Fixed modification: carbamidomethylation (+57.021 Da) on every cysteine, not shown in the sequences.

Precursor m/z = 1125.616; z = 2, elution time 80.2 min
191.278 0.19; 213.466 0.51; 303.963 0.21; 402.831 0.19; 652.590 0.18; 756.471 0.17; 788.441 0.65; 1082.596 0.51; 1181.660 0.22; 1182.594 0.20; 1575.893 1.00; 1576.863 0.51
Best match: VGINYQPPTVVPGGDLAK(+42.01)VQR (prob. 0.60)
Matched peaks: {"756.471": "y6", "1082.596": "y10", "1181.660": "y11", "1575.893": "y15", "788.441": "y15^2"}

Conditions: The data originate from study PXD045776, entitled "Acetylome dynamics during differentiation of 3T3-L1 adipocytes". Source species: Mus musculus. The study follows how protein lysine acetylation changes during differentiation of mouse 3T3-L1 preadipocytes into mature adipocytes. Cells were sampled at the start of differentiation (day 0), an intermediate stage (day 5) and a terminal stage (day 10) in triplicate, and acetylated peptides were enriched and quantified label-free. Conditions of this sample: strain: 3T3-L1; material: differentiating adipocyte cells; extract: acetyl-lysine peptide immunoaffinity enrichment. The proteins were cleaved with trypsin. The instrument in this experiment was Q Exactive HF.